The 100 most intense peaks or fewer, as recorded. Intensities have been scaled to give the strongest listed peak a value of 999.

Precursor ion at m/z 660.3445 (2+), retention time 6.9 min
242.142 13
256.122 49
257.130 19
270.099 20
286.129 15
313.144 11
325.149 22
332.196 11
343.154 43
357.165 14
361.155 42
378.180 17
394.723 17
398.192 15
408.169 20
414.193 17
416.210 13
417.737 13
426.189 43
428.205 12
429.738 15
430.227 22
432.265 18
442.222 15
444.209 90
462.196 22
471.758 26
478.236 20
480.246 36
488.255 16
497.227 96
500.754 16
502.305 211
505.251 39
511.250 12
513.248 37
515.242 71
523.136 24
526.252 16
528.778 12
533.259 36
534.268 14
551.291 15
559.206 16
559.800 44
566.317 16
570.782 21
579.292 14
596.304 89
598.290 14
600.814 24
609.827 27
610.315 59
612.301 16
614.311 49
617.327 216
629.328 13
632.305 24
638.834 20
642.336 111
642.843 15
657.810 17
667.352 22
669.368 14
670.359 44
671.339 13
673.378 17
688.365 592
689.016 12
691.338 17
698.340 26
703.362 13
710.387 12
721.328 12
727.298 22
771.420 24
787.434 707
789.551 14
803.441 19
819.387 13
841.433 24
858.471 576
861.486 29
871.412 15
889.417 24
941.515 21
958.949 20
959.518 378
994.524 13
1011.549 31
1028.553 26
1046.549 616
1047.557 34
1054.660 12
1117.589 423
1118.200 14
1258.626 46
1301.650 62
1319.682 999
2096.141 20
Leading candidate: TTASTAVADAQKR 99%
Mods: none | Molecular formula: C53H94N18O21 | Mass error: -7.3 ppm | Intensity explained: 77% | Backbone bonds with an ion: 10 of 12 | Neutral mass: 1318.674 Da | Order not shown by the fragments: Q11-R13
Fragment matches: precursor at 1319.682; y7 at 787.434; y10 at 1046.549; y6 at 688.365; y8 at 858.471; y11 at 1117.589; y9 at 959.518; y5 at 617.327; y4 at 502.305; b5-H2O at 444.209; b6-H2O at 515.242; b7-H2O at 614.311; b3-H2O at 256.122; y6-H2O at 670.359; b4-H2O at 343.154; a6 at 505.251; b6 at 533.259; y10 M+1 at 1047.557; y12^2+ at 609.827; y10-H2O at 1028.553; y9-NH3^2+ at 471.758; y8-NH3 at 841.433; y12-H2O^2+ at 600.814; b10 at 889.417; y9-H2O at 941.515; b3-H2O M+1 at 257.130; b10-H2O at 871.412; y8^2+ at 429.738; b6 M+1 at 534.268; b8 at 703.362; y6-NH3 at 671.339

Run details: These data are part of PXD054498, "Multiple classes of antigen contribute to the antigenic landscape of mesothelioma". The sample is from Homo sapiens. The study maps the HLA class I immunopeptidome of mesothelioma to find candidate vaccine antigens such as cancer-testis antigens, endogenous retrovirus peptides and modified peptides. This deposit holds four pleural effusion cell samples, one per patient with epithelioid mesothelioma, each analysed once; there is no control group. Sample conditions: material: pleural effusion cells; clinical group: epithelioid malignant pleural mesothelioma; extract: HLA class I peptides (W6/32 immunoprecipitation). Sample preparation did not include digestion with a protease. These spectra were measured on Bruker Daltonics timsTOF series.